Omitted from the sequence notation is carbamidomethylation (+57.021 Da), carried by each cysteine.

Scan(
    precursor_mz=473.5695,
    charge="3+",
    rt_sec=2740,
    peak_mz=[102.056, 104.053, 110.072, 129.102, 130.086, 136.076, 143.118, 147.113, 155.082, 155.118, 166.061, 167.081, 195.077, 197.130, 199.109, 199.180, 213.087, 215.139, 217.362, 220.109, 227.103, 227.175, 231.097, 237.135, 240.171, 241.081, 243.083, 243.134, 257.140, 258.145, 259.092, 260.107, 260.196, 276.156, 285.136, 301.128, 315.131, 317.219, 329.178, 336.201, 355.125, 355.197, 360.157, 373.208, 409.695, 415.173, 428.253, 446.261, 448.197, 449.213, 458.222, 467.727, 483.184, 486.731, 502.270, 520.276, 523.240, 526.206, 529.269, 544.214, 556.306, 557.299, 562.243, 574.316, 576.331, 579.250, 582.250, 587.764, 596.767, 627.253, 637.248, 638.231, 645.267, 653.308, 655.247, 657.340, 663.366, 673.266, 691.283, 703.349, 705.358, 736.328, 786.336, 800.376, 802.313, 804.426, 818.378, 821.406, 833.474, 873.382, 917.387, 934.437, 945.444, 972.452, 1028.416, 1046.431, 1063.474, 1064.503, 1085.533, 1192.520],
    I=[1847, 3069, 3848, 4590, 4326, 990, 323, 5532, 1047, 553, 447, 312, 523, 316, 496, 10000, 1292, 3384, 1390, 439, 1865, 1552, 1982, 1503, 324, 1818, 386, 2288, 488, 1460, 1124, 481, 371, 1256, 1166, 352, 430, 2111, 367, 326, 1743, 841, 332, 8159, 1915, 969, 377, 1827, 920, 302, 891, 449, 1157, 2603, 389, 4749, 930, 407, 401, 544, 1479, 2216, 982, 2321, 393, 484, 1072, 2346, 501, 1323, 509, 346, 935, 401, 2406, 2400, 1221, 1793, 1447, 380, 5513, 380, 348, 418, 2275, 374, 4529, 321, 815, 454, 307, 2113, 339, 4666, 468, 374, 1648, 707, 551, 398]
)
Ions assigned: y1 +K (147.113), y2 +E (276.156), y3 +P (373.208), y4 +F (520.276), y5 +H (657.340), y5++ (329.178), y7 +NY (934.437), y7++ (467.727), y8 +E (1063.474), y9 +E (1192.520), y9++ (596.767), y10++ +L (653.308), b2 +LL (227.175), y1-H2O (129.102), y1-NH3 (130.086), y2-H2O (258.145), y3-H2O (355.197), y4-H2O (502.270), y8-H2O++ (523.240), y9-H2O++ (587.764), a2 (199.180), internal NYH (415.173), internal YHF (448.197), internal ENYH (544.214), internal NYHF (562.243), imm(E) (102.056), imm(H) (110.072), imm(Y) (136.076)
Peptide: LLEENYHFPEK
P(correct): 0.99
Modifications: none
Theoretical neutral mass: 1417.6878 Da
Precursor error: -0.8 ppm
Matched intensity: 44%
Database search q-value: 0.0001
Neutral mass: 1417.687 Da
Order not shown by the fragments: N5-Y6

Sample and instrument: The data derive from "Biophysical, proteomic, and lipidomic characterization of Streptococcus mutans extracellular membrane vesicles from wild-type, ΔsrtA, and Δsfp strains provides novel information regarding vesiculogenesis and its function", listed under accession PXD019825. The sample material stems from Streptococcus mutans serotype C. Recorded for this sample: material: cytoplasmic membrane; medium: Terleckyj defined medium; genotype: sfp deletion. The peptides come from proteins digested with trypsin. MS used: Q Exactive HF.